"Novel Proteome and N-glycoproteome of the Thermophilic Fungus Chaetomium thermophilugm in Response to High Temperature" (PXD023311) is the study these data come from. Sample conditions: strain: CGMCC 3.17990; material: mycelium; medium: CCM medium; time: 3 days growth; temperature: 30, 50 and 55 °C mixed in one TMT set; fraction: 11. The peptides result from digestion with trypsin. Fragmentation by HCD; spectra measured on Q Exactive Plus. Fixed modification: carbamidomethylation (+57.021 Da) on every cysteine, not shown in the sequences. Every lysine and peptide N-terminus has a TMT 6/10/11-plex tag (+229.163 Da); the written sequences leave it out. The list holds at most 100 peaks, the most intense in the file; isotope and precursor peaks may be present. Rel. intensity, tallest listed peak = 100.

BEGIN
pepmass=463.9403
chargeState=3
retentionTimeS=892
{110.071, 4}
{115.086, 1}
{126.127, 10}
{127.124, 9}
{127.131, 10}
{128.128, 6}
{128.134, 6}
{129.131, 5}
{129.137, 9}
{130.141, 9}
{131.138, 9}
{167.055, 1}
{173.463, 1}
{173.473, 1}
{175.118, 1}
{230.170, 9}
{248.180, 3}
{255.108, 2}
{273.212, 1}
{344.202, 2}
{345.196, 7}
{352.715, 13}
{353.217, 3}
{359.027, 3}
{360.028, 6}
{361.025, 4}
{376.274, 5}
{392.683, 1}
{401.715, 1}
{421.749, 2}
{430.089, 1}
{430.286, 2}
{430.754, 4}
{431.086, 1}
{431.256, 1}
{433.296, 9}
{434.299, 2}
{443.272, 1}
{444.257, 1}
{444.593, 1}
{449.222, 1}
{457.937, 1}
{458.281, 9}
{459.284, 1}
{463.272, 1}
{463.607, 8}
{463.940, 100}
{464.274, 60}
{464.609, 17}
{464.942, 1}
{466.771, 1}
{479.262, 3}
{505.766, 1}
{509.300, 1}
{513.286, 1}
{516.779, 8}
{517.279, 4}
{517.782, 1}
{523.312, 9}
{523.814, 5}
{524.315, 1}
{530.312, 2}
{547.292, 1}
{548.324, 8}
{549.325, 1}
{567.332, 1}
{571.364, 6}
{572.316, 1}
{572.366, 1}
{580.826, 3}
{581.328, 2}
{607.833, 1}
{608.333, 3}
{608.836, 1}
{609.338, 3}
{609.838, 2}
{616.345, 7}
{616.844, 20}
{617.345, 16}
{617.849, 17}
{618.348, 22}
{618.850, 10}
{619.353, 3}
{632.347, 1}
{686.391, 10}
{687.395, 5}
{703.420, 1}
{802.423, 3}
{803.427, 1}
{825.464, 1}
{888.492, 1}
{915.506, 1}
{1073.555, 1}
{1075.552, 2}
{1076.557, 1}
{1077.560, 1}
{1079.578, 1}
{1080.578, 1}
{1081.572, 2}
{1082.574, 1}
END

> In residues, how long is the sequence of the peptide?
8 residues long.

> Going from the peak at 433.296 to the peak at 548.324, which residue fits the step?
Subtraction gives 115.028, which matches the residue mass of aspartate (D) (115.027).

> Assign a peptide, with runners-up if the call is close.
DILDRDGK
Confidence: 0.99
Not ruled out: none

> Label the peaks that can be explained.
126.13 (reporter ion), 127.12 (reporter ion), 127.13 (reporter ion), 128.13 (reporter ion), 128.13 (reporter ion), 129.13 (reporter ion), 129.14 (reporter ion), 130.14 (reporter ion), 131.14 (reporter ion), 230.17 (cleaved tag), 344.20 (y4-NH3(2+)), 345.20 (b1), 352.72 (y4(2+)), 353.22 (y4(2+) isotope), 376.27 (y1), 401.72 (y5-NH3(2+)), 421.75 (b5(2+)), 430.29 (a2), 433.30 (y2), 434.30 (y2 isotope), 457.94 (prec-H2O(3+)), 458.28 (b2), 459.28 (b2 isotope), 463.94 (prec(3+)), 464.27 (prec(3+) isotope), 464.61 (prec(3+) 2nd isotope), 464.94 (prec(3+) 3rd isotope), 466.77 (y6(2+)), 479.26 (b6(2+)), 523.31 (y7(2+)), 523.81 (y7(2+) isotope), 524.32 (y7(2+) 2nd isotope), 530.31 (y3-H2O), 548.32 (y3), 549.33 (y3 isotope), 571.36 (b3), 572.37 (b3 isotope), 686.39 (b4), 687.40 (b4 isotope), 802.42 (y5-NH3), 803.43 (y5-NH3 isotope), 825.46 (b5-NH3), 915.51 (y6-NH3)

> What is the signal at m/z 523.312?
Ion: y7(2+). m/z: 523.312. Corresponds to the last 7 residues (ILDRDGK), charge 2+.

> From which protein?
Uncharacterized protein (CTHT_0017440, G0S2J4, Chaetomium thermophilum), residues 193 to 200.

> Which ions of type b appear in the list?
b1, b2, b3, b4, b5 and b6.

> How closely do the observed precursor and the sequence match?
The calculated m/z is 463.9416, so the error is -2.8 ppm.